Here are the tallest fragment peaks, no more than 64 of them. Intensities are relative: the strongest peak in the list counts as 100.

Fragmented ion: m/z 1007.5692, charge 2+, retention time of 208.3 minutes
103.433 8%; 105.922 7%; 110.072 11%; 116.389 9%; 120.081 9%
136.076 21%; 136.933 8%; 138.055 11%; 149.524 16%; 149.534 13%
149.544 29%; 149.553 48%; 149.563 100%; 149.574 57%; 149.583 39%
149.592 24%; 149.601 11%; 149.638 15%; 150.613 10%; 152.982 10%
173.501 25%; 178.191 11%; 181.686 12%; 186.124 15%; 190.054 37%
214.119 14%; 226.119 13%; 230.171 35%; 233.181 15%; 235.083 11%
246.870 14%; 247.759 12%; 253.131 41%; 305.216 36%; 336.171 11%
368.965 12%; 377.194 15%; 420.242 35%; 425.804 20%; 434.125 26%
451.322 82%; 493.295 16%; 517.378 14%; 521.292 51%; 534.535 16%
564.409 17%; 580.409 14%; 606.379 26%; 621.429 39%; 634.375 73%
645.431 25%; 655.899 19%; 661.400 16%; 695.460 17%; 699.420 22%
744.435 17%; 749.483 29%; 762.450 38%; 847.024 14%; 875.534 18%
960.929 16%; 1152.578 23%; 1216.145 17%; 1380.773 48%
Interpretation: (tmtpro)-DTLPYEELQGLK(tmtpro) [almost certain, 99%]
Calculated mass: 2013.1280 Da; Error: -2.0 ppm; Backbone bonds with an ion: 8 of 11; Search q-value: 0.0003; Protein match: Serine/threonine-protein kinase Nek9 (Nek9, Q8K1R7); Neutral mass: 2013.124 Da
Identified fragments:
136.076	imm(Y)
305.216	whole tag
420.242	b(1)
451.322	y(1)
493.295	a(2)
521.292	b(2)
564.409	y(2)
606.379	a(3)
621.429	y(3)
634.375	b(3)
749.483	y(4)
1152.578	b(7)
1380.773	y(9)

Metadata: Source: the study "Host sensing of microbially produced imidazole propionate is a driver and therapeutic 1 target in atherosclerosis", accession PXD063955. Sample origin: Mus musculus. Enzymatic digestion was performed using trypsin. Fragmentation by HCD; spectra measured on Orbitrap Fusion.